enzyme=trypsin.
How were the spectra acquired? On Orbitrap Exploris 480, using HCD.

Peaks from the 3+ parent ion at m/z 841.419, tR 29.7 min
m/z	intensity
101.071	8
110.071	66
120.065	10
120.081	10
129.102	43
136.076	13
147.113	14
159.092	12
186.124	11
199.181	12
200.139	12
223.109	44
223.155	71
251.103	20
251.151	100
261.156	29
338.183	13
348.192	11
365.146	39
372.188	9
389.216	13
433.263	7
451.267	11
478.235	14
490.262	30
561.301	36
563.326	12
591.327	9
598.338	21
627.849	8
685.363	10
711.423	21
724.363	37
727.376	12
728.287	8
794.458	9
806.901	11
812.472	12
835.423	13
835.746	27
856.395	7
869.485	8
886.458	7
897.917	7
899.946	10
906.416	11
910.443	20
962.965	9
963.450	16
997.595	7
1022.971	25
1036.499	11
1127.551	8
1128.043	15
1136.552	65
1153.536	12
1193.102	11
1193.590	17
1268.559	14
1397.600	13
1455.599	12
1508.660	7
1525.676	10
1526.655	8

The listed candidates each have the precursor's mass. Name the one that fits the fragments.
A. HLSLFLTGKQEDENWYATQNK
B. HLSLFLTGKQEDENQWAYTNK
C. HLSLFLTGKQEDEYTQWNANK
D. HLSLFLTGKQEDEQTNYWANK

A

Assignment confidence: 99%
Fragment matches: 147.113: y1 | 261.156: y2 | 389.216: y3 | 490.262: y4 | 561.301: y5 | 724.363: y6 | 910.443: y7 | 1153.536: y9 | 1268.559: y10 | 1397.600: y11 | 1525.676: y12 | 906.416: y15^2 | 962.965: y16^2 | 1036.499: y17^2 | 1136.552: y19^2 | 1193.102: y20^2 | 251.151: b2 | 338.183: b3 | 451.267: b4 | 598.338: b5 | 711.423: b6 | 812.472: b7 | 869.485: b8 | 997.595: b9 | 563.326: b10^2 | 627.849: b11^2 | 685.363: b12^2 | 806.901: b14^2 | 899.946: b15^2 | 129.102: y1-H2O | 372.188: y3-NH3 | 1127.551: y19-H2O^2 | 1128.043: y19-NH3^2 | 433.263: b4-H2O | 794.458: b7-H2O | 223.155: a2 | 835.423: prec-H2O^3 | 835.746: prec-NH3^3 | 186.124: internal GK | 348.192: internal SLF | 101.071: immonium Q | 110.071: immonium H | 120.081: immonium F | 136.076: immonium Y | 159.092: immonium W